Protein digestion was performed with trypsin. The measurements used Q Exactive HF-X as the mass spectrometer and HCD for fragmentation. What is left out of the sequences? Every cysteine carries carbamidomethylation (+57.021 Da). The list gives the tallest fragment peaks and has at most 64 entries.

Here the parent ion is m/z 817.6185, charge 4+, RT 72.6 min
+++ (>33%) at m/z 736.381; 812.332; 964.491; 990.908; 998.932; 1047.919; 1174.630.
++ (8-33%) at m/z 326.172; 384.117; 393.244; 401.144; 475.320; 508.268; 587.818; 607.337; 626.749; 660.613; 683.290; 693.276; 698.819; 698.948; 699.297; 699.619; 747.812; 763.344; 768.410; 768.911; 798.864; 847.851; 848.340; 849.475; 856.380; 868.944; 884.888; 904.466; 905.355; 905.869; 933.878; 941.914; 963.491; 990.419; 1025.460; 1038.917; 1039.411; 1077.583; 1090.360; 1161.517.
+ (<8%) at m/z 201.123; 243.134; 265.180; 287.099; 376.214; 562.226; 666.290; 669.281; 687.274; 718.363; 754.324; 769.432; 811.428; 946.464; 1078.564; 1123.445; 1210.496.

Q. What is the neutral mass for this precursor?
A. 3266.445 Da, calculated as (m/z − 1.00728) × 4.

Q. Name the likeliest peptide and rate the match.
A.
#1 R(+6.02)ER(+6.02)EES(+79.97)EDELEEANGNNPIDIEVDQNK(+4.03), high, 90%

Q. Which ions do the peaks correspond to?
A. int. EL at 243.134 | y(2) at 265.180 | int. PID at 326.172 | y(3)-NH3 at 376.214 | y(3) at 393.244 | y(4) at 508.268 | b(8)^2 at 562.226 | y(10)^2 at 587.818 | y(5) at 607.337 | b(9)^2 at 626.749 | b(16)^3 at 660.613 | b(10)^2 at 683.290 | b(11)-H3PO4^2 at 698.819 | y(6)-H2O at 718.363 | y(6) at 736.381 | b(11)^2 at 747.812 | b(12)-H3PO4^2 at 763.344 | b(13)-H3PO4^2 at 798.864 | b(12)^2 at 812.332 | b(13)^2 at 847.851 | y(7) at 849.475 | y(8)-H2O at 946.464 | y(8) at 964.491 | b(16)^2 at 990.419 | b(8)-H3PO4 at 1025.460 | b(17)-NH3^2 at 1038.917 | b(17)-NH3^2 M+1 at 1039.411 | y(9) at 1077.583 | b(8) at 1123.445 | y(10) at 1174.630

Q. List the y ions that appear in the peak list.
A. y2, y3, y4, y5, y6, y7, y8, y9 and y10.

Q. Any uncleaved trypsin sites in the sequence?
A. None.

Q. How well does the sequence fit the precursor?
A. Computed m/z 817.6211, giving -3.2 ppm error.